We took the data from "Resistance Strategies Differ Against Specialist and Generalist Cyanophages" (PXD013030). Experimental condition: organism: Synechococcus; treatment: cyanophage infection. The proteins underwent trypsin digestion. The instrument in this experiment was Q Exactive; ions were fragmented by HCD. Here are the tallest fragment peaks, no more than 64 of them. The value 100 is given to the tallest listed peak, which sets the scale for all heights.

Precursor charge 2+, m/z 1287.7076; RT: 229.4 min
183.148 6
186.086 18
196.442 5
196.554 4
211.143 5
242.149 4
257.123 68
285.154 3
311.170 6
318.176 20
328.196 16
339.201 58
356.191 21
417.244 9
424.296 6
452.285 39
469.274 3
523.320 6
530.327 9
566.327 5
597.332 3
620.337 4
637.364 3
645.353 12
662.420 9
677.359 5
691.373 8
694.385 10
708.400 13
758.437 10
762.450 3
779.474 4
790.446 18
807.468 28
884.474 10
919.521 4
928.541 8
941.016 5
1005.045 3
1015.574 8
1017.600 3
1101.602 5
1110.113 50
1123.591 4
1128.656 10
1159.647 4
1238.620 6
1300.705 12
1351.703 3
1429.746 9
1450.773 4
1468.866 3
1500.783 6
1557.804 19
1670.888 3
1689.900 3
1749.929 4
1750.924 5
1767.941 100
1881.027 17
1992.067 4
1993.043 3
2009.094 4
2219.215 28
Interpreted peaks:
183.148: int PI-CO
186.086: b2
211.143: int PI
242.149: int IQ
257.123: b3
285.154: int NAV
318.176: y3
328.196: a4
339.201: int PIQ
356.191: b4
417.244: y4
452.285: int PIQL
530.327: y5
566.327: b6
645.353: y6
662.420: int PIQLPI
677.359: b7-NH3
694.385: b7
758.437: y7
779.474: a8
790.446: b8-NH3
807.468: b8
884.474: y18 2+
928.541: y9
941.016: y19 2+
1005.045: y20 2+
1015.574: y10
1017.600: b10
1101.602: y22-NH3 2+
1110.113: y22 2+
1128.656: y11
1159.647: y23 2+
1300.705: y13
1429.746: y14
1500.783: y15
1557.804: y16
1670.888: y17
1749.929: y18-H2O
1750.924: y18-NH3
1767.941: y18
1881.027: y19
1992.067: y20-NH3
2009.094: y20
2219.215: y22
Rank 1: ANAVPIQLPIGAEGDLSGIIDLVGNK - 99%
Calculated mass: 2573.4065 Da
Precursor error: -2.3 ppm
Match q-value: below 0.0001